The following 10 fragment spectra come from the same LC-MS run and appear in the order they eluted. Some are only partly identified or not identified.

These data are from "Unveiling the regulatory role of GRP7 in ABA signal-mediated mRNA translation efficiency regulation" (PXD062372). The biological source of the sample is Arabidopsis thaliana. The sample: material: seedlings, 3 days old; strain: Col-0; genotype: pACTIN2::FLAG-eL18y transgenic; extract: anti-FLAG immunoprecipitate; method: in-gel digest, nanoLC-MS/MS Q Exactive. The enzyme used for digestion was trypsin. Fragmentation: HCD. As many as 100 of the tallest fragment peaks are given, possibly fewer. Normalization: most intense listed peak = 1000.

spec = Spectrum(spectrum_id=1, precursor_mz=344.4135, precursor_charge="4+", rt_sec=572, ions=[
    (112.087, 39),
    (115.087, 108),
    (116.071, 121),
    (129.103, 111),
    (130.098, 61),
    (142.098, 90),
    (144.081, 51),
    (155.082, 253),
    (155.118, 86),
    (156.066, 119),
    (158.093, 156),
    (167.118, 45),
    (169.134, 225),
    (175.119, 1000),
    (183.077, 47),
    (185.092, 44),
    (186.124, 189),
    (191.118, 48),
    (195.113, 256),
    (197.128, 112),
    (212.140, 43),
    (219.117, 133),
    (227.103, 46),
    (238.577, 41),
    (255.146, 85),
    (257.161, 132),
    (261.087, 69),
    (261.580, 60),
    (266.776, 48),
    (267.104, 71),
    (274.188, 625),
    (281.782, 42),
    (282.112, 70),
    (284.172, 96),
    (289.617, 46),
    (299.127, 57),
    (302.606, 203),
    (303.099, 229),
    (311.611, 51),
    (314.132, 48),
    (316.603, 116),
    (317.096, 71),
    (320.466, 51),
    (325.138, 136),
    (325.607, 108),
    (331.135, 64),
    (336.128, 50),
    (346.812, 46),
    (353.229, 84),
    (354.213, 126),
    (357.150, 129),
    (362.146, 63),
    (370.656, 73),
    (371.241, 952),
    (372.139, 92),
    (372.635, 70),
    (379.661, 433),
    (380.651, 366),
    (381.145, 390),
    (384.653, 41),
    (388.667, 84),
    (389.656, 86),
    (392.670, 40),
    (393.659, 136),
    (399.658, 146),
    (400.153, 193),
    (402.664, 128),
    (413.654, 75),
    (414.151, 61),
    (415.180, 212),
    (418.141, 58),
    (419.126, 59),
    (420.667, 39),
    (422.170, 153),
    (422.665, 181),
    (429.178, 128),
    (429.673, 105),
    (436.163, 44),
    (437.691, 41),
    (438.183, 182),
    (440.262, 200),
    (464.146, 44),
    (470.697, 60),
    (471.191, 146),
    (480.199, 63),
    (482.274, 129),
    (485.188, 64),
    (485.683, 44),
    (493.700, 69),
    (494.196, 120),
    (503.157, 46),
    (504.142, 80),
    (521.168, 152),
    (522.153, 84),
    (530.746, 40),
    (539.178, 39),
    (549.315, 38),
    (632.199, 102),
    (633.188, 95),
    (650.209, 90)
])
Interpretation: EAPQGEKPEPVR with a calcium ion in place of two protons (+37.947 Da) (unlocalised)
Match confidence: 90%
Peak annotations:
112.087 imm(R-NH3)
158.093 y1-NH3
169.134 internal-PV-CO
175.119 y1
186.124 y3^2
197.128 internal-PV
227.103 internal-PE
257.161 y2-NH3
274.188 y2
353.229 y3-H2O
354.213 y3-NH3
371.241 y3
380.651 b7-H2O^2
381.145 b7-NH3^2
389.656 b7^2
429.178 b8-H2O^2
429.673 b8-NH3^2
438.183 b8^2
464.146 b4
482.274 y4-H2O
493.700 b9-H2O^2
494.196 b9-NH3^2
503.157 b5-H2O
504.142 b5-NH3
521.168 b5
632.199 b6-H2O
633.188 b6-NH3
650.209 b6

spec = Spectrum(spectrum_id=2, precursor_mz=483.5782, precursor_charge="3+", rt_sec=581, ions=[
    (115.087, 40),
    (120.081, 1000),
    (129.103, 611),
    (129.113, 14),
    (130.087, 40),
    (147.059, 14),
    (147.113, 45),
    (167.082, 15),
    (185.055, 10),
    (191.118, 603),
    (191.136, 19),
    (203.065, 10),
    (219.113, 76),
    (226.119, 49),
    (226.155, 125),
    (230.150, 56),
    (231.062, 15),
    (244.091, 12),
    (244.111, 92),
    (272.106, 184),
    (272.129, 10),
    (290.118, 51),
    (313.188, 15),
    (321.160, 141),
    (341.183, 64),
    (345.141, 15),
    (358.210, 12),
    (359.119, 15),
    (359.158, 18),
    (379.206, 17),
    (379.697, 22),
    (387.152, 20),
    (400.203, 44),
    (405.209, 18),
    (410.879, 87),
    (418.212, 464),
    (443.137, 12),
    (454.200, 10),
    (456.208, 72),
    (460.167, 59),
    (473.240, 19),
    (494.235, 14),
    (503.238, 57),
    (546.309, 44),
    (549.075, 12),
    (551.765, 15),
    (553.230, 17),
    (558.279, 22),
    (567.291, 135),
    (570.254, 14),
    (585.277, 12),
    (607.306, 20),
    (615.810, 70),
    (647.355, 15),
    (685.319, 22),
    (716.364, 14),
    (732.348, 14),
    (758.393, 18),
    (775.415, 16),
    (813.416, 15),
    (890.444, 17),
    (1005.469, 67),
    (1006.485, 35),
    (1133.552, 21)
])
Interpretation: AFPKDDQTKPC(pam)K
Match confidence: 90%
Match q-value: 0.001
Peak annotations:
120.081 imm(F)
129.103 y1-H2O
130.087 y1-NH3
147.113 y1
191.118 a2
203.065 internal-DD-CO
219.113 b2
226.155 internal-PK
230.150 internal-TK
231.062 internal-DD
244.091 internal-DQ
244.111 internal-PC(pam)-CO
272.106 internal-PC(pam)
321.160 y2
341.183 internal-PKD
345.141 internal-DQT
358.210 internal-QTK
359.119 internal-DDQ
359.158 internal-KDD
379.206 y6-H2O^2
379.697 y6-NH3^2
400.203 y3-H2O
410.879 y10^3
418.212 y3
456.208 internal-PKDD
460.167 internal-DDQT
473.240 internal-DQTK
494.235 y8-H2O^2
503.238 y8^2
546.309 y4
558.279 y9-H2O^2
567.291 y9^2
615.810 y10^2
647.355 y5
685.319 internal-PKDDQT
758.393 y6-NH3
775.415 y6
890.444 y7
1005.469 y8

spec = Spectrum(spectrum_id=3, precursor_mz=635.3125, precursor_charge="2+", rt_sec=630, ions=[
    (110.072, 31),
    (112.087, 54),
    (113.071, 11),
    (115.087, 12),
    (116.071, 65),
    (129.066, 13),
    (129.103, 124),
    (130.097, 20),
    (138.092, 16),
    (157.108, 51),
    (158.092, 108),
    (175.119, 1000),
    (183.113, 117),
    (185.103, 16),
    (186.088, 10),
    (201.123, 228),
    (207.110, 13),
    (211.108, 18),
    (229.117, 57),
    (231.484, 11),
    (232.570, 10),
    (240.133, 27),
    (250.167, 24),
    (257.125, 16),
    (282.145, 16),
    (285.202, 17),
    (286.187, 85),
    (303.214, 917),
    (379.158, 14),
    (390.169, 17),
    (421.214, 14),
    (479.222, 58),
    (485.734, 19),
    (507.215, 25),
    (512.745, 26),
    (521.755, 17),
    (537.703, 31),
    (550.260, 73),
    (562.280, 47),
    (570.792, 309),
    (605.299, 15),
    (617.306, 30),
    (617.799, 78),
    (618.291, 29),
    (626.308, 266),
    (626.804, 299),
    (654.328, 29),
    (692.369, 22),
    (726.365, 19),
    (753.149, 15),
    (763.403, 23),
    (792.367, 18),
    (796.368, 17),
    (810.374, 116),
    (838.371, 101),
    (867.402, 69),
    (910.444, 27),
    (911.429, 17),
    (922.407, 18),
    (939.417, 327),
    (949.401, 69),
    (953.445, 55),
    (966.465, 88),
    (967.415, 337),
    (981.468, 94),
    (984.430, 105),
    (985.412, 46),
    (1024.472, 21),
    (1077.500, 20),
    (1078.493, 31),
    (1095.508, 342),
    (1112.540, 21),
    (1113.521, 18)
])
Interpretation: no peptide assigned

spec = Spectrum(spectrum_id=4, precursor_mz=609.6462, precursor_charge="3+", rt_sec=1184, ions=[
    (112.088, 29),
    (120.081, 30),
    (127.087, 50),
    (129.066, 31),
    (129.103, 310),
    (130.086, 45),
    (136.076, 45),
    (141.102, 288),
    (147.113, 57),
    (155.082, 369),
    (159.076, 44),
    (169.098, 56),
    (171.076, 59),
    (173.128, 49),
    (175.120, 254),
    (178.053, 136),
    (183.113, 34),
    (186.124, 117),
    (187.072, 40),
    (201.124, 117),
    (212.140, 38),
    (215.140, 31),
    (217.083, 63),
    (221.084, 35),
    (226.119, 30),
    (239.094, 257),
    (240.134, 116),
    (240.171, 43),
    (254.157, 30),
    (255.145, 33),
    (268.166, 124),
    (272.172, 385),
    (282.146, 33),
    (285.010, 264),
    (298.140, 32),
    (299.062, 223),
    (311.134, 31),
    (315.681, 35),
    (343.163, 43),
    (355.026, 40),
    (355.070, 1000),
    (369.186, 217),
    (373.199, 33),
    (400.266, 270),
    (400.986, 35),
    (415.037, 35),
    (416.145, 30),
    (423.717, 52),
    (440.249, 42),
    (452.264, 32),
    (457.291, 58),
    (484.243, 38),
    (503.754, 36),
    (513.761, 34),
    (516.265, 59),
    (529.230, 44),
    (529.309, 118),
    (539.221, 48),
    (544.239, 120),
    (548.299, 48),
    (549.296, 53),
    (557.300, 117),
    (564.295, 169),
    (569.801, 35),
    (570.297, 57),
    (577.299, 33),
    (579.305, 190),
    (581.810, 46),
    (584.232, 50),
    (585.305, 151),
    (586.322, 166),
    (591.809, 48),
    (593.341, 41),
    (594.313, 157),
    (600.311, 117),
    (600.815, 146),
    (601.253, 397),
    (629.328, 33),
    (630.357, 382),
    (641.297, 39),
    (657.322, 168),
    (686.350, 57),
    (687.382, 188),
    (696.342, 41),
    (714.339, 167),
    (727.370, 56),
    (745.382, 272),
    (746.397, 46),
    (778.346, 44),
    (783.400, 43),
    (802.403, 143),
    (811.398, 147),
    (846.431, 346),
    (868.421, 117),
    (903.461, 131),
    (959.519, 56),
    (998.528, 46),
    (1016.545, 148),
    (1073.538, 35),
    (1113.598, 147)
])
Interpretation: KGEND(cam)LPGLTDTEKPR
Match confidence: 40%
Runners-up: (cam)-KGENDLPGLTDTEKPR (25%); KGE(cam)NDLPGLTDTEKPR (10%)
Peak annotations under the best match:
112.088 imm(R-NH3)
169.098 b2-NH3
175.120 y1
186.124 b2
255.145 y2-NH3
268.166 internal-LPG
272.172 y2
298.140 b3-NH3
315.681 y5^2
373.199 y6^2
400.266 y3
423.717 y7^2
484.243 internal-PGLTD
529.309 y4
548.299 y10-H2O^2
557.300 y10^2
584.232 b5-NH3
601.253 b5
630.357 y5
641.297 b12-NH3^2
686.350 a6
696.342 b6-H2O
714.339 b6
727.370 y6-H2O
745.382 y6
783.400 a7
811.398 b7
846.431 y7
868.421 b8
959.519 y8
998.528 y9-H2O
1016.545 y9
1113.598 y10

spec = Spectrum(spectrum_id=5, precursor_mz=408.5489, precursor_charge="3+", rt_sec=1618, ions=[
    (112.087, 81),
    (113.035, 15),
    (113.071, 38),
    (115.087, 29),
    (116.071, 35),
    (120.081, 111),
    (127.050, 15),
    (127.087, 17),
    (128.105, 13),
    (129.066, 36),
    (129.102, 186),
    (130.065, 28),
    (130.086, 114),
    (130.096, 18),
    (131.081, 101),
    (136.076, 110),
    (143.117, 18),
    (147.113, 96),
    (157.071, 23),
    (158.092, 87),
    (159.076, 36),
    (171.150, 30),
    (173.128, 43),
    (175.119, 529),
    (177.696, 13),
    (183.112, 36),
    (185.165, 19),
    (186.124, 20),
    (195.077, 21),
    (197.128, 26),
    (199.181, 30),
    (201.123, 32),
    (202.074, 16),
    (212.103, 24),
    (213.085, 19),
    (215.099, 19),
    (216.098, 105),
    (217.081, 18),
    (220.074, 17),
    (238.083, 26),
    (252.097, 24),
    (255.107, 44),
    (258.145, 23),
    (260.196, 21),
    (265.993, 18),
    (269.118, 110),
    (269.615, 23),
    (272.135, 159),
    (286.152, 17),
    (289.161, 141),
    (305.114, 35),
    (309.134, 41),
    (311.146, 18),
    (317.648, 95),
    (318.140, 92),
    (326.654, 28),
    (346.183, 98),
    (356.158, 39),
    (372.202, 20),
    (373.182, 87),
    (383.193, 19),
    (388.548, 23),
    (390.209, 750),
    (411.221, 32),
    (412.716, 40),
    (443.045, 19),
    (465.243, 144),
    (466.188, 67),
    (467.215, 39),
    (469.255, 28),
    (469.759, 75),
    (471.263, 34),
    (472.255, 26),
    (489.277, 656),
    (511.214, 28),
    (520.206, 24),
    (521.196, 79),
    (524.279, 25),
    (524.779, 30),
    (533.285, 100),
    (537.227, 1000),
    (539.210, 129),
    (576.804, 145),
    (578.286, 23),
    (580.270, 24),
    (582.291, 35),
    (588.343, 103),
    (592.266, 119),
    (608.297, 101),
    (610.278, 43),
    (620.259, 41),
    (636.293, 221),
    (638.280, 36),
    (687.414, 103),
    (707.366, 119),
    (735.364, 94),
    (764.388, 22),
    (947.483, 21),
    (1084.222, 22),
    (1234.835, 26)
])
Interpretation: ASQLDVVVTNR + a sodium ion in place of a proton (+21.982 Da) (site open)
Match confidence: 90%
Peak annotations:
112.087 imm(R-NH3)
131.081 a2
158.092 y1-NH3
159.076 b2
173.128 internal-VT-CO
175.119 y1
183.112 internal-VT-H2O
201.123 internal-VT
216.098 internal-SQ
272.135 y2-NH3
289.161 y2
372.202 y3-H2O
373.182 y3-NH3
383.193 b4-NH3
390.209 y3
412.716 y7^2
466.188 internal-SQLD(na)
469.255 y8^2
471.263 y4-H2O
472.255 y4-NH3
489.277 y4
520.206 b5-NH3
524.279 y9-H2O^2
524.779 y9-NH3^2
533.285 y9^2
537.227 b5
576.804 y10^2
588.343 y5
608.297 a6
636.293 b6
687.414 y6
707.366 a7
735.364 b7

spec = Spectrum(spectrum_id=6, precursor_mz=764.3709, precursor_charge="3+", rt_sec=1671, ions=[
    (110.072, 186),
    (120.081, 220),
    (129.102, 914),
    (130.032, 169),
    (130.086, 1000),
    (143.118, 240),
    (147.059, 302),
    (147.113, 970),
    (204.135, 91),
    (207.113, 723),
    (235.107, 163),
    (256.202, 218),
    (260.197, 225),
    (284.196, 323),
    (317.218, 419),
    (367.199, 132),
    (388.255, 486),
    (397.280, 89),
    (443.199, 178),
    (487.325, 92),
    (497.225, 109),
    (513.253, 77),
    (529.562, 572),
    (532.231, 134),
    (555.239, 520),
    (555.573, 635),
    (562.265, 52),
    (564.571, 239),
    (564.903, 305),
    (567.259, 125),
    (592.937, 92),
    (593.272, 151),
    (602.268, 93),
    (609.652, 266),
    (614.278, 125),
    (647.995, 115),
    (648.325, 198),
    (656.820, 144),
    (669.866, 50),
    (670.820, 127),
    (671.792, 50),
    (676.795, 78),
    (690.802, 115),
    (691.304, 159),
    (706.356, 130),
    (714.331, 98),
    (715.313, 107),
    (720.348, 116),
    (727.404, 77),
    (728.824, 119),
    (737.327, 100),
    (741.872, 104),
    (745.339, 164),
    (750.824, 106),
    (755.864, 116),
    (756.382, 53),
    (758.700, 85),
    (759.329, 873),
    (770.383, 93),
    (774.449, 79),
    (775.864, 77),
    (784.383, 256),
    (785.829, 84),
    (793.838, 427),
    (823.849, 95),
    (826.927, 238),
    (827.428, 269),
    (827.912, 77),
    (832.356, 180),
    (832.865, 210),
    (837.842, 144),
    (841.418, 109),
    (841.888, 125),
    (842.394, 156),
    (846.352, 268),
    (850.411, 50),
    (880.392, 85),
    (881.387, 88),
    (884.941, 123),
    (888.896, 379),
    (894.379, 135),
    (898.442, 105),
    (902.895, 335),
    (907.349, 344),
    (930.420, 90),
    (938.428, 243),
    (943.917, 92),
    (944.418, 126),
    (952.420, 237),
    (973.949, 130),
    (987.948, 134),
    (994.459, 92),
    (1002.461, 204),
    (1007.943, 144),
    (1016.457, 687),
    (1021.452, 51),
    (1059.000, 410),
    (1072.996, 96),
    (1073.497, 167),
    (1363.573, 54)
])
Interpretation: SFDDGNRDRPYGHC(pam)LVAGLK
Match confidence: 90%
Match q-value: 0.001
Peak annotations:
110.072 imm(H)
120.081 imm(F)
129.102 y1-H2O
130.086 y1-NH3
147.113 y1
207.113 a2
235.107 b2
260.197 y2
284.196 internal-LVA
317.218 y3
388.255 y4
443.199 internal-DGNR
487.325 y5
532.231 b9^2
647.995 y17^3
648.325 y17^3 13C
690.802 b12^2
691.304 b12^2 13C
741.872 y13-NH3^2
758.700 p-NH3^3
759.329 b13^2
774.449 y7
837.842 b14-NH3^2
846.352 b14^2
894.379 b15-NH3^2
902.895 b15^2
907.349 b8
943.917 b16-NH3^2
944.418 b16-NH3^2 13C
952.420 b16^2
987.948 b17^2
1007.943 b18-NH3^2
1016.457 b18^2
1072.996 b19^2
1073.497 b19^2 13C
1363.573 b12-NH3

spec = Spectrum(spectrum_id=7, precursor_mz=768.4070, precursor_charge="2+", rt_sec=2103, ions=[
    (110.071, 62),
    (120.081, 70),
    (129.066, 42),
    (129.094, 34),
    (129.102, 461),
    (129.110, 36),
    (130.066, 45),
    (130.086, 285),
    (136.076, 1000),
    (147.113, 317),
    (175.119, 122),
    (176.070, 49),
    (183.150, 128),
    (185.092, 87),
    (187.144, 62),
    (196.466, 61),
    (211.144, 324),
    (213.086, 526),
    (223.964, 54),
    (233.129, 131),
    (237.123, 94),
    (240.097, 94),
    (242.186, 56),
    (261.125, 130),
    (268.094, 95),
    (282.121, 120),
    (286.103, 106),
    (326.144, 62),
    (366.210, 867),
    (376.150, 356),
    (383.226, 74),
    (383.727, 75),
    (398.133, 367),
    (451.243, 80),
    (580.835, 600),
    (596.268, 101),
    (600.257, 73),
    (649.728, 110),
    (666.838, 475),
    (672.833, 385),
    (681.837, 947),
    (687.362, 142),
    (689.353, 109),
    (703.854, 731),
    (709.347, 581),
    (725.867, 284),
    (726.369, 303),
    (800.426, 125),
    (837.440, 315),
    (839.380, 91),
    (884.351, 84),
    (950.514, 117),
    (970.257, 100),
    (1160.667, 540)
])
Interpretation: YPDPLIKPNDTIK and a sodium ion in place of a proton (+21.982 Da), position not fixed by the fragments
Match confidence: 90%
Peak annotations:
129.102 y1-H2O
130.086 y1-NH3
136.076 imm(Y)
147.113 y1
233.129 a2
242.186 y2-H2O
261.125 b2
376.150 b3
580.835 y10^2
709.347 y6
837.440 y7
950.514 y8
1160.667 y10

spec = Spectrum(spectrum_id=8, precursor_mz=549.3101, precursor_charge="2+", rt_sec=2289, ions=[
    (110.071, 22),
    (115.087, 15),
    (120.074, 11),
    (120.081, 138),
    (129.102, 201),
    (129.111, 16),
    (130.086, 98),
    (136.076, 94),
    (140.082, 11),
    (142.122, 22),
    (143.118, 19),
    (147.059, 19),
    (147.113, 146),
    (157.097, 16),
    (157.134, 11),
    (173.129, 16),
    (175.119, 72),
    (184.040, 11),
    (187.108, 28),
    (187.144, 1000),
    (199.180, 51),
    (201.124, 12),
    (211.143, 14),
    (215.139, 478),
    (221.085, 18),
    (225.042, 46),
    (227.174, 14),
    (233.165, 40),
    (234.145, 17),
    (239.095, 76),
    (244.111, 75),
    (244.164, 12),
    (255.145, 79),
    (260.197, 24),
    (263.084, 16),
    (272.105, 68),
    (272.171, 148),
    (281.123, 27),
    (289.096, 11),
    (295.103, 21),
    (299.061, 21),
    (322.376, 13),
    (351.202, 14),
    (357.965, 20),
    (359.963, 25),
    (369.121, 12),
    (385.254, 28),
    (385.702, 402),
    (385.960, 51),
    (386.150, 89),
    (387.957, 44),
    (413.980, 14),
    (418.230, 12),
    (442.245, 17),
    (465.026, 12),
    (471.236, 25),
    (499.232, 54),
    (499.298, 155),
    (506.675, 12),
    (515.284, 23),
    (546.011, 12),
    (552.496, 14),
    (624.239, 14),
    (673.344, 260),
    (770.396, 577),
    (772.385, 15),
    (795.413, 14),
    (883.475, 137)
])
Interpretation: TILPC(pam)NLPR
Match confidence: 90%
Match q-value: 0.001
Peak annotations:
175.119 y1
187.144 a2
199.180 internal-IL-CO
211.143 internal-LP
215.139 b2
227.174 internal-IL
244.111 internal-PC(pam)-CO
255.145 y2-NH3
272.105 internal-PC(pam)
272.171 y2
289.096 internal-C(pam)N
385.254 y3
385.702 y6^2
386.150 internal-PC(pam)N
442.245 y7^2
499.232 internal-LPC(pam)N
499.298 y4
673.344 y5
770.396 y6
883.475 y7

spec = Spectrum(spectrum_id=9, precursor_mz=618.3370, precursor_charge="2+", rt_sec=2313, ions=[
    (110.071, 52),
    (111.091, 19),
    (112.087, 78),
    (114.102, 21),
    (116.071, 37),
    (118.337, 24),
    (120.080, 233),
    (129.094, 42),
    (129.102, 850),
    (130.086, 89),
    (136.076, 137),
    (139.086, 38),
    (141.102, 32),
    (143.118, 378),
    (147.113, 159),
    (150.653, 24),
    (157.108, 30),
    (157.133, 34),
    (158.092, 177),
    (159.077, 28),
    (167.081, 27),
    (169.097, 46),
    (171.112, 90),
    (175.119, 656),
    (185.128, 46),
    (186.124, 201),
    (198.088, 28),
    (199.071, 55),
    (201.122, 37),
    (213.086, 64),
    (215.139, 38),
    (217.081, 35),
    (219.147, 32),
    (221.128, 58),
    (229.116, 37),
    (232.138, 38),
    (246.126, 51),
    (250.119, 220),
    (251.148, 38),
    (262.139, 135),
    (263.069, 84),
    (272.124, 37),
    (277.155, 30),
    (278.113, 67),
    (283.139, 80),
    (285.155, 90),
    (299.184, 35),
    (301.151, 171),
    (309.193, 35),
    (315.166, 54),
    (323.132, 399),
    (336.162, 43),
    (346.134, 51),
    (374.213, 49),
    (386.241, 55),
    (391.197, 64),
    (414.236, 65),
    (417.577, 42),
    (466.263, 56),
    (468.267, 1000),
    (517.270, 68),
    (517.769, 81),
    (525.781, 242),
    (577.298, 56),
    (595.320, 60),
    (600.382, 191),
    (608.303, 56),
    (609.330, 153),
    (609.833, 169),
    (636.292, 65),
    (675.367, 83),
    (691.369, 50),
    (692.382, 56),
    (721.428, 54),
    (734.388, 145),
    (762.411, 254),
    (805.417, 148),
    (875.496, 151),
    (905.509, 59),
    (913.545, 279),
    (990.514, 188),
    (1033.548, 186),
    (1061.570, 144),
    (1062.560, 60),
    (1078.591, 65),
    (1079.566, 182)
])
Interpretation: GKDLAELIAAGR + a sodium ion in place of a proton (+21.982 Da) (site open)
Match confidence: 90%
Peak annotations:
112.087 imm(R-NH3)
157.108 y1-H2O
158.092 y1-NH3
169.097 b2-NH3
175.119 y1
186.124 b2
232.138 y2
323.132 b3
374.213 y4
517.270 y10-NH3^2
517.769 y10-NH3^2 13C
525.781 y10^2
600.382 y6
608.303 a6
609.330 p-H2O^2
609.833 p-H2O^2 13C
636.292 b6
913.545 y9

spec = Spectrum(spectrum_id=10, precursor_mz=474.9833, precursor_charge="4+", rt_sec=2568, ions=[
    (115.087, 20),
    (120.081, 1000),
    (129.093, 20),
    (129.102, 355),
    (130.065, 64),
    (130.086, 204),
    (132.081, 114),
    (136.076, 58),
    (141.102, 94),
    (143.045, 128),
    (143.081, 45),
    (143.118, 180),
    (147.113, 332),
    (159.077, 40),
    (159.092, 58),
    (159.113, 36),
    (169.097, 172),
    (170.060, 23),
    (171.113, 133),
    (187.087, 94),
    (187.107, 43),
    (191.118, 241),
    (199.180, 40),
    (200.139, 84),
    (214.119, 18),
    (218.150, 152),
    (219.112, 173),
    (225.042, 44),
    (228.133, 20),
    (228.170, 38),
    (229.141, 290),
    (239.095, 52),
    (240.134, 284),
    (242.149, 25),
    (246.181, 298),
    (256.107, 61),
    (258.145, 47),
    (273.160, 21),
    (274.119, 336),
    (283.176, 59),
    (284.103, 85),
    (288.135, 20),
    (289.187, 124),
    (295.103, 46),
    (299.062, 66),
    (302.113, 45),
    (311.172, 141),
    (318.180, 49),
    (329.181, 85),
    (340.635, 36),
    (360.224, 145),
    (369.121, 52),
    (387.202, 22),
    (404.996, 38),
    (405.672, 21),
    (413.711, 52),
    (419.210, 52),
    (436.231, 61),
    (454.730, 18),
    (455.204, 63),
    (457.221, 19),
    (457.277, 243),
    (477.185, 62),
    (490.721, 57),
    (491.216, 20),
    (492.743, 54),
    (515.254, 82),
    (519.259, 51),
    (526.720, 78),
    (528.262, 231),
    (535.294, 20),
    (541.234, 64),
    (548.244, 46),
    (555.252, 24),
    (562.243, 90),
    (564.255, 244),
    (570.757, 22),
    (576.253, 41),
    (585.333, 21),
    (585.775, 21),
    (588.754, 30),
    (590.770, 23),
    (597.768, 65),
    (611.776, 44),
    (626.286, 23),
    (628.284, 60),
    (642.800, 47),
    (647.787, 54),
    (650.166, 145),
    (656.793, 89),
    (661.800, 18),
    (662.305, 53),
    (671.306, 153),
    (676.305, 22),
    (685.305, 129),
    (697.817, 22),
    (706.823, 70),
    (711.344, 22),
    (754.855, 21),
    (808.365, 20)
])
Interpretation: FAVASVAAVSADAGGGAPAAAK + a calcium ion in place of two protons (+37.947 Da) (site open)
Match confidence: 90%
Peak annotations:
120.081 imm(F)
129.102 y1-H2O
130.086 y1-NH3
147.113 y1
191.118 a2
200.139 y2-H2O
214.119 internal-AAA
218.150 y2
219.112 b2
229.141 y5^2
240.134 internal-APA
242.149 internal-AVA
258.145 internal-VAS
289.187 y3
311.172 internal-APAA
318.180 b3
329.181 internal-AVAS
360.224 y4
457.277 y5
541.234 y13^2
585.333 y7
590.770 y14^2
626.286 y15^2
661.800 y16^2
711.344 y17^2
754.855 y18^2